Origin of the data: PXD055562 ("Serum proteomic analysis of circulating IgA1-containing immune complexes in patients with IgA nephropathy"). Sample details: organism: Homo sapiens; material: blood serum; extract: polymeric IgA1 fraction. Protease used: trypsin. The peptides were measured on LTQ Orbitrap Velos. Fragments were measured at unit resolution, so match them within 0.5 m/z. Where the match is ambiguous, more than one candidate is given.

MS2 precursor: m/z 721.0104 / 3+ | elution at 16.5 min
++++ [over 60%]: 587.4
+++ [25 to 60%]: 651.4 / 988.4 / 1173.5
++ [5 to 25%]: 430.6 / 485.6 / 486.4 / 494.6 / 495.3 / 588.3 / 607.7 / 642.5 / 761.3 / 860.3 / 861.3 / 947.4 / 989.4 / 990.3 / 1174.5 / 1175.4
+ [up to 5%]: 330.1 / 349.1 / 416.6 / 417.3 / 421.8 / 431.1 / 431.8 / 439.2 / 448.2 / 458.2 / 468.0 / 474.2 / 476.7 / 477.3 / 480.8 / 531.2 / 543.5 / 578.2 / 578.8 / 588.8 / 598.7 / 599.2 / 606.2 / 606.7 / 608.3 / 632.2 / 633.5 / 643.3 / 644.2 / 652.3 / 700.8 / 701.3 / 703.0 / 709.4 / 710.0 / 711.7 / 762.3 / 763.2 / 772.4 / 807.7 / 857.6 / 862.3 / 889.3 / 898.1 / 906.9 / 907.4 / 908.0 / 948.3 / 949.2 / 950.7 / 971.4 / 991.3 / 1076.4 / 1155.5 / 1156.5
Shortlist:
1) TDKGETEVQPESPDTVVSDK - confident
Calculated mass: 2160.0070 Da
Precursor mass error: +1.1 ppm
Share of listed intensity explained: 70%
Bonds covered: 6 of 19
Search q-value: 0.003
Observed mass: 2160.009 Da
Termini: one end was not made by the enzyme
Residues whose order the peaks leave open: T1-E5, T6-E7, V8-Q9, P10-E11, S12-V16, S18-K20
What each peak is: [(349.1, "y3 +SDK"), (448.2, "y4 +V"), (947.4, "y9"), (474.2, "y9^2"), (1173.5, "y11 +PE"), (587.4, "y11^2"), (531.2, "b5"), (761.3, "b7 +TE"), (988.4, "b9 +VQ"), (494.6, "b9^2"), (607.7, "b11^2 +PE"), (857.6, "b16^2"), (906.9, "b17^2 +V"), (1155.5, "y11-H2O"), (578.2, "y11-H2O^2"), (651.4, "y12^2 or b12^2"), (860.3, "y8 or b8"), (762.3, "b7 13C"), (948.3, "y9 13C"), (989.4, "b9 13C"), (1156.5, "y11-H2O 13C"), (1174.5, "y11 13C")]